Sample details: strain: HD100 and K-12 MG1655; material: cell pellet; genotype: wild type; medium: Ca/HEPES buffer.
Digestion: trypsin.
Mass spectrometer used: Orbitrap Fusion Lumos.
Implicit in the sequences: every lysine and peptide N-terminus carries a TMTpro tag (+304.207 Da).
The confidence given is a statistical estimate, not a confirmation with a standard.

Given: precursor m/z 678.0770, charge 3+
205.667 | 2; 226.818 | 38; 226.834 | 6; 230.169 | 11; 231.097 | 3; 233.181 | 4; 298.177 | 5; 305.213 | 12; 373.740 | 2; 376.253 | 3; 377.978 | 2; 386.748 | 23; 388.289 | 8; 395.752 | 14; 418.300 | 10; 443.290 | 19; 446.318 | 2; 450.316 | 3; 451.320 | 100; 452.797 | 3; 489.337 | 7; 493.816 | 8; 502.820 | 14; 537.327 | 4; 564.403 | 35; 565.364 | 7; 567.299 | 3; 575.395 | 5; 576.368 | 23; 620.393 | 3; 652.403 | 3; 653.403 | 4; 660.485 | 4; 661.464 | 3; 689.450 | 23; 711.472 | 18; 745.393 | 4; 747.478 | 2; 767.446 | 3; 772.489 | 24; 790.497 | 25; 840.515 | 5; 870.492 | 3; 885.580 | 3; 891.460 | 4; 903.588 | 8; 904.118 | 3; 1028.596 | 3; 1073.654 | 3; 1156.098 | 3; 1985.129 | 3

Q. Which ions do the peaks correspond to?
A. 451.320 y1+, 564.403 y2+, 711.472 y3+, 840.515 y4+, 1028.596 y6+, 418.300 b1+, 489.337 b2+, 576.368 b3+, 689.450 b4+, 790.497 b5+, 903.588 b6+, 772.489 b5-H2O+, 885.580 b6-H2O+, 1073.654 b8-H2O+, 231.097 int(TE), 305.213 tag ion

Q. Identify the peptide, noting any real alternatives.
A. IASITLTSTEFLK
Match confidence: confident

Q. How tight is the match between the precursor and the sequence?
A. The calculated m/z comes out at 678.0777, for an error of -1.0 ppm.